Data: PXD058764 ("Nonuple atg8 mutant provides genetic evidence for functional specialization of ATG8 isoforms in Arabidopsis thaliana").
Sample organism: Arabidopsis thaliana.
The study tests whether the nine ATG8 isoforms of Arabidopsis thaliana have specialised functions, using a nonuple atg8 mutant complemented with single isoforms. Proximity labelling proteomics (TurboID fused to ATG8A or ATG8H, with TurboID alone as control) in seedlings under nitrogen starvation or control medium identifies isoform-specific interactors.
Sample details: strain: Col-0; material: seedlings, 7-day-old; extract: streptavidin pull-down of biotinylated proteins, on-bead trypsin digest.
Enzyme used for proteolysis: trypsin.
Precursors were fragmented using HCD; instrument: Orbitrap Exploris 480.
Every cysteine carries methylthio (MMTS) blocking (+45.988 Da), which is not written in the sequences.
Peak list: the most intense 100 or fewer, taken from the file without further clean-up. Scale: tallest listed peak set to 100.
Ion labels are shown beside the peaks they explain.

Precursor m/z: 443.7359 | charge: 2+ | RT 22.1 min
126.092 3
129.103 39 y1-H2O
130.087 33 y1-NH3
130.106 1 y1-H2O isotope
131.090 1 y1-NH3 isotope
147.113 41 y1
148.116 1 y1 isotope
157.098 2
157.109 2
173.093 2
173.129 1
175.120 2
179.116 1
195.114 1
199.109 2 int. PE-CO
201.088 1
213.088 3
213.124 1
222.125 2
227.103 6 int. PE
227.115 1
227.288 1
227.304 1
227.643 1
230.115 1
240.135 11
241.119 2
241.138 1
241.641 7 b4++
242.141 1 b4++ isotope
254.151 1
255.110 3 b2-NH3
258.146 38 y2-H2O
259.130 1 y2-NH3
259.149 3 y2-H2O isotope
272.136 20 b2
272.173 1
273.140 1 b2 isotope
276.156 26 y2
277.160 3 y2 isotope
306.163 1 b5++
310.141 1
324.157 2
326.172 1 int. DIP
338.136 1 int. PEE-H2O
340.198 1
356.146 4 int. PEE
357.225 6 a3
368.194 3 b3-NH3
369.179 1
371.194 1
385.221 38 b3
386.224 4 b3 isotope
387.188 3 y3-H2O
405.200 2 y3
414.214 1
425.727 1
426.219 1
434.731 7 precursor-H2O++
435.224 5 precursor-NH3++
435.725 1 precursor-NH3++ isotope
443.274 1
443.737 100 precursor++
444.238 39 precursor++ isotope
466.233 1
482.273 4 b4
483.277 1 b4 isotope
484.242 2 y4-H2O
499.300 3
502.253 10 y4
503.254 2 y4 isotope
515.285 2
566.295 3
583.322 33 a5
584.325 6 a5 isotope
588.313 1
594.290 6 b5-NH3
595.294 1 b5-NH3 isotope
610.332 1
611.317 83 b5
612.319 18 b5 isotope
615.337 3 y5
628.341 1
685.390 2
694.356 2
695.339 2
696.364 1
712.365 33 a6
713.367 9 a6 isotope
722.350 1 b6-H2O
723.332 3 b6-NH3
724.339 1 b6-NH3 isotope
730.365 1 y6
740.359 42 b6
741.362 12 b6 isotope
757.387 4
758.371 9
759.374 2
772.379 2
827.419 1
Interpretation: RDIPEEK (very high, 99%)
PTMs: none
Precursor mass error: +1.9 ppm
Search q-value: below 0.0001
Measured neutral mass: 885.457 Da
Order taken from the database: none